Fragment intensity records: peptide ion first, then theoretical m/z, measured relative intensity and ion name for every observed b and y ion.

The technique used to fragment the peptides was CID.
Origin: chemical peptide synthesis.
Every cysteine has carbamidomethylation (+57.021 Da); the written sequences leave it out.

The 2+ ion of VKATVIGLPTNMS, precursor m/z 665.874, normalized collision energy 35
m/z 228.1707 (1) [b2]
m/z 237.0903 (1) [y2]
m/z 299.2078 (1) [b3]
m/z 335.2183 (1) [b7 2+]
m/z 351.1333 (1) [y3]
m/z 400.2554 (4) [b4]
m/z 440.2867 (1) [b9 2+]
m/z 452.1810 (1) [y4]
m/z 499.3239 (15) [b5]
m/z 547.8320 (10) [b11 2+]
m/z 549.2337 (100) [y5]
m/z 612.4079 (37) [b6]
m/z 613.3523 (26) [b12 2+]
m/z 616.3394 (1) [y12 2+]
m/z 669.4294 (1) [b7]
m/z 719.3392 (22) [y7]
m/z 782.5134 (91) [b8]
m/z 832.4233 (24) [y8]
m/z 879.5662 (1) [b9]
m/z 931.4918 (4) [y9]
m/z 980.6139 (4) [b10]
m/z 1032.5394 (1) [y10]
m/z 1094.6569 (6) [b11]
m/z 1103.5765 (4) [y11]
m/z 1225.6973 (1) [b12]
m/z 1231.6715 (1) [y12]

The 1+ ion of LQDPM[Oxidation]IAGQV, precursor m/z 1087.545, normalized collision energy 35
m/z 357.1768 (3) [b3]
m/z 454.2296 (5) [b4]
m/z 487.2875 (5) [y5]
m/z 601.2650 (27) [b5]
m/z 634.3229 (3) [y6]
m/z 714.3491 (87) [b6]
m/z 731.3756 (100) [y7]
m/z 785.3862 (100) [b7]
m/z 842.4077 (25) [b8]
m/z 846.4026 (30) [y8]
m/z 970.4662 (43) [b9]
m/z 974.4612 (2) [y9]

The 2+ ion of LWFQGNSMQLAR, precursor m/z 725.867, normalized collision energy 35
m/z 246.1561 (7) [y2]
m/z 300.1707 (42) [b2]
m/z 353.1892 (1) [y6 2+]
m/z 359.2401 (11) [y3]
m/z 410.2107 (5) [y7 2+]
m/z 447.2391 (18) [b3]
m/z 487.2987 (23) [y4]
m/z 502.7507 (2) [y9 2+]
m/z 575.2977 (19) [b4]
m/z 576.2849 (83) [y10 2+]
m/z 618.3392 (50) [y5]
m/z 632.3191 (13) [b5]
m/z 669.3246 (39) [y11 2+]
m/z 705.3712 (100) [y6]
m/z 746.3621 (24) [b6]
m/z 819.4141 (29) [y7]
m/z 833.3940 (10) [b7]
m/z 876.4356 (76) [y8]
m/z 964.4346 (6) [b8]
m/z 1004.4942 (44) [y9]
m/z 1092.4932 (9) [b9]
m/z 1151.5626 (81) [y10]
m/z 1205.5771 (14) [b10]
m/z 1276.6143 (15) [b11]

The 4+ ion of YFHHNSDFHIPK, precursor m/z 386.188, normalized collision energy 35
m/z 147.1128 (5) [y1]
m/z 179.1284 (1) [y3 2+]
m/z 214.4638 (1) [y5 3+]
m/z 224.6026 (1) [b3 2+]
m/z 233.7714 (1) [b5 3+]
m/z 244.1656 (18) [y2]
m/z 247.6579 (5) [y4 2+]
m/z 293.1320 (4) [b4 2+]
m/z 301.1244 (1) [b7 3+]
m/z 311.1390 (8) [b2]
m/z 319.8311 (1) [y8 3+]
m/z 321.1921 (100) [y5 2+]
m/z 350.1472 (5) [b8 3+]
m/z 350.1535 (5) [b5 2+]
m/z 357.2496 (13) [y3]
m/z 365.5174 (13) [y9 3+]
m/z 393.6695 (1) [b6 2+]
m/z 411.2037 (57) [y10 3+]
m/z 422.2216 (5) [y7 2+]
m/z 433.5282 (5) [b10 3+]
m/z 448.1979 (7) [b3]
m/z 451.1830 (71) [b7 2+]
m/z 460.2266 (52) [y11 3+]
m/z 479.2431 (6) [y8 2+]
m/z 494.3085 (4) [y4]
m/z 524.7172 (1) [b8 2+]
m/z 547.7725 (9) [y9 2+]
m/z 585.2568 (5) [b4]
m/z 593.2466 (17) [b9 2+]
m/z 616.3020 (6) [y10 2+]
m/z 641.3770 (2) [y5]
m/z 649.7887 (3) [b10 2+]
m/z 699.2997 (1) [b5]
m/z 756.4039 (1) [y6]
m/z 843.4359 (1) [y7]
m/z 901.3588 (1) [b7]
m/z 957.4789 (1) [y8]
m/z 1048.4271 (1) [b8]

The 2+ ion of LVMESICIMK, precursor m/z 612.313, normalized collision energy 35
m/z 213.1598 (17) [b2]
m/z 278.1533 (18) [y2]
m/z 344.2002 (4) [b3]
m/z 376.1957 (2) [y6 2+]
m/z 391.2374 (9) [y3]
m/z 473.2428 (13) [b4]
m/z 506.2372 (43) [y8 2+]
m/z 551.2680 (23) [y4]
m/z 560.2748 (20) [b5]
m/z 664.3521 (18) [y5]
m/z 673.3589 (10) [b6]
m/z 751.3841 (30) [y6]
m/z 833.3896 (5) [b7]
m/z 880.4267 (30) [y7]
m/z 946.4736 (18) [b8]
m/z 1011.4672 (100) [y8]
m/z 1077.5142 (10) [b9]
m/z 1110.5356 (3) [y9]

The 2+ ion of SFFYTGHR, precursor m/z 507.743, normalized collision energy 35
m/z 175.1190 (4) [y1]
m/z 235.1077 (32) [b2]
m/z 312.1779 (6) [y2]
m/z 317.1588 (2) [y5 2+]
m/z 369.1993 (27) [y3]
m/z 382.1761 (44) [b3]
m/z 390.6930 (96) [y6 2+]
m/z 464.2272 (10) [y7 2+]
m/z 470.2470 (67) [y4]
m/z 545.2394 (4) [b4]
m/z 633.3104 (93) [y5]
m/z 646.2871 (4) [b5]
m/z 703.3086 (1) [b6]
m/z 780.3787 (100) [y6]
m/z 840.3675 (6) [b7]
m/z 927.4471 (1) [y7]

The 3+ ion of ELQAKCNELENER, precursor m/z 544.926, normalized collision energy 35
m/z 175.1190 (8) [y1]
m/z 243.1339 (7) [b2]
m/z 274.1272 (4) [y4 2+]
m/z 304.1616 (5) [y2]
m/z 330.6692 (28) [y5 2+]
m/z 365.6812 (1) [b6 2+]
m/z 371.1925 (3) [b3]
m/z 395.1905 (4) [y6 2+]
m/z 418.2045 (56) [y3]
m/z 422.7027 (2) [b7 2+]
m/z 442.2296 (4) [b4]
m/z 452.2120 (10) [y7 2+]
m/z 487.2240 (21) [b8 2+]
m/z 532.2273 (13) [y8 2+]
m/z 547.2471 (19) [y4]
m/z 570.3246 (1) [b5]
m/z 596.2748 (59) [y9 2+]
m/z 608.2874 (9) [b10 2+]
m/z 631.7933 (100) [y10 2+]
m/z 660.3311 (100) [y5]
m/z 665.3088 (1) [b11 2+]
m/z 695.8226 (72) [y11 2+]
m/z 729.8301 (2) [b12 2+]
m/z 730.3552 (1) [b6]
m/z 752.3646 (1) [y12 2+]
m/z 789.3737 (10) [y6]
m/z 844.3982 (1) [b7]
m/z 903.4166 (2) [y7]
m/z 973.4407 (2) [b8]
m/z 1063.4473 (1) [y8]

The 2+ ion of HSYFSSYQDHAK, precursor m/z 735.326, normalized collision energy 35
m/z 218.1499 (2) [y2]
m/z 225.0982 (27) [b2]
m/z 355.1506 (36) [b6 2+]
m/z 355.2088 (36) [y3]
m/z 381.1825 (6) [y6 2+]
m/z 388.1616 (20) [b3]
m/z 468.2145 (35) [y8 2+]
m/z 470.2358 (15) [y4]
m/z 500.7116 (17) [b8 2+]
m/z 535.2300 (39) [b4]
m/z 541.7487 (7) [y9 2+]
m/z 558.2251 (22) [b9 2+]
m/z 598.2944 (22) [y5]
m/z 622.2620 (34) [b5]
m/z 623.2804 (14) [y10 2+]
m/z 626.7545 (29) [b10 2+]
m/z 662.2731 (83) [b11 2+]
m/z 666.7964 (71) [y11 2+]
m/z 709.2940 (17) [b6]
m/z 761.3577 (13) [y6]
m/z 848.3897 (33) [y7]
m/z 872.3574 (11) [b7]
m/z 935.4218 (78) [y8]
m/z 1000.4159 (15) [b8]
m/z 1082.4901 (72) [y9]
m/z 1115.4429 (59) [b9]
m/z 1245.5535 (100) [y10]
m/z 1252.5018 (12) [b10]
m/z 1323.5389 (4) [b11]
m/z 1332.5854 (36) [y11]

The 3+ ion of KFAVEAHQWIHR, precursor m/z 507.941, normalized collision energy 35
m/z 174.1075 (1) [b3 2+]
m/z 175.1190 (3) [y1]
m/z 213.1346 (1) [y3 2+]
m/z 276.1707 (1) [b2]
m/z 288.1630 (1) [b5 2+]
m/z 306.1743 (1) [y4 2+]
m/z 312.1779 (4) [y2]
m/z 347.2078 (1) [b3]
m/z 392.2110 (3) [b7 2+]
m/z 425.2619 (5) [y3]
m/z 438.7330 (3) [y6 2+]
m/z 446.2762 (1) [b4]
m/z 456.2403 (8) [b8 2+]
m/z 474.2516 (22) [y7 2+]
m/z 538.7728 (4) [y8 2+]
m/z 549.2800 (2) [b9 2+]
m/z 575.3188 (5) [b5]
m/z 588.3071 (7) [y9 2+]
m/z 605.8220 (2) [b10 2+]
m/z 611.3412 (10) [y4]
m/z 623.8256 (38) [y10 2+]
m/z 646.3559 (2) [b6]
m/z 674.3515 (8) [b11 2+]
m/z 697.3598 (100) [y11 2+]
m/z 739.3998 (7) [y5]
m/z 783.4148 (6) [b7]
m/z 876.4587 (2) [y6]
m/z 911.4734 (1) [b8]
m/z 947.4958 (1) [y7]
m/z 1076.5385 (1) [y8]
m/z 1097.5527 (1) [b9]
m/z 1175.6068 (1) [y9]
m/z 1210.6367 (1) [b10]

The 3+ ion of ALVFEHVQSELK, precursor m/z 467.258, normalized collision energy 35
m/z 147.1128 (1) [y1]
m/z 185.1284 (7) [b2]
m/z 260.1969 (1) [y2]
m/z 284.1969 (2) [b3]
m/z 302.6687 (1) [y5 2+]
m/z 349.1870 (1) [b6 2+]
m/z 352.2029 (1) [y6 2+]
m/z 398.7213 (1) [b7 2+]
m/z 420.7323 (1) [y7 2+]
m/z 431.2653 (1) [b4]
m/z 476.2715 (1) [y4]
m/z 485.2536 (1) [y8 2+]
m/z 558.7878 (22) [y9 2+]
m/z 560.3079 (1) [b5]
m/z 604.3301 (1) [y5]
m/z 608.3220 (100) [y10 2+]
m/z 627.3299 (1) [b11 2+]
m/z 664.8641 (2) [y11 2+]
m/z 697.3668 (1) [b6]
m/z 703.3985 (1) [y6]
m/z 796.4352 (1) [b7]
m/z 840.4574 (1) [y7]
m/z 924.4938 (1) [b8]
m/z 1011.5258 (1) [b9]

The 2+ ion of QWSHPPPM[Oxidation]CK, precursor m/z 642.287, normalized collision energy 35
m/z 307.1435 (1) [y2]
m/z 315.1452 (3) [b2]
m/z 367.1745 (1) [b6 2+]
m/z 373.1722 (3) [y6 2+]
m/z 402.1772 (1) [b3]
m/z 441.7017 (2) [y7 2+]
m/z 454.1789 (1) [y3]
m/z 485.2177 (11) [y8 2+]
m/z 489.2185 (5) [b8 2+]
m/z 539.2361 (23) [b4]
m/z 551.2316 (10) [y4]
m/z 569.2339 (13) [b9 2+]
m/z 578.2573 (22) [y9 2+]
m/z 636.2889 (5) [b5]
m/z 648.2844 (6) [y5]
m/z 733.3416 (3) [b6]
m/z 745.3372 (100) [y6]
m/z 830.3944 (1) [b7]
m/z 882.3961 (6) [y7]
m/z 969.4281 (4) [y8]
m/z 977.4298 (2) [b8]
m/z 1137.4604 (4) [b9]
m/z 1155.5074 (3) [y9]

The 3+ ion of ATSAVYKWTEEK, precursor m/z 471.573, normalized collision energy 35
m/z 147.1128 (1) [y1]
m/z 173.0921 (6) [b2]
m/z 203.1026 (1) [y3 2+]
m/z 253.6265 (1) [y4 2+]
m/z 260.1241 (1) [b3]
m/z 276.1554 (3) [y2]
m/z 331.1612 (1) [b4]
m/z 346.6661 (1) [y5 2+]
m/z 361.1976 (1) [b7 2+]
m/z 405.1980 (1) [y3]
m/z 410.7136 (1) [y6 2+]
m/z 430.2296 (1) [b5]
m/z 454.2372 (3) [b8 2+]
m/z 492.2453 (4) [y7 2+]
m/z 504.7611 (1) [b9 2+]
m/z 506.2457 (1) [y4]
m/z 541.7795 (6) [y8 2+]
m/z 569.2824 (1) [b10 2+]
m/z 577.2980 (6) [y9 2+]
m/z 593.2930 (1) [b6]
m/z 620.8140 (100) [y10 2+]
m/z 633.8037 (1) [b11 2+]
m/z 671.3379 (11) [y11 2+]
m/z 692.3250 (2) [y5]
m/z 721.3879 (1) [b7]
m/z 820.4199 (1) [y6]
m/z 907.4672 (1) [b8]
m/z 983.4833 (1) [y7]
m/z 1008.5149 (1) [b9]

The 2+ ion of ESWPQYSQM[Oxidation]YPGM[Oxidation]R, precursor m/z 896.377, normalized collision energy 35
m/z 322.1544 (1) [y2]
m/z 379.1758 (1) [y3]
m/z 403.1612 (1) [b3]
m/z 476.2286 (19) [y4]
m/z 500.2140 (1) [b4]
m/z 501.2126 (1) [y8 2+]
m/z 628.2725 (1) [b5]
m/z 639.2919 (7) [y5]
m/z 695.2999 (100) [y11 2+]
m/z 786.3273 (5) [y6]
m/z 788.3396 (24) [y12 2+]
m/z 791.3359 (3) [b6]
m/z 878.3679 (13) [b7]
m/z 914.3859 (7) [y7]
m/z 1001.4179 (15) [y8]
m/z 1006.4265 (2) [b8]
m/z 1153.4619 (3) [b9]
m/z 1164.4812 (7) [y9]
m/z 1292.5398 (1) [y10]
m/z 1316.5253 (8) [b10]
m/z 1389.5925 (6) [y11]
m/z 1413.5780 (1) [b11]
m/z 1470.5995 (1) [b12]
m/z 1617.6349 (1) [b13]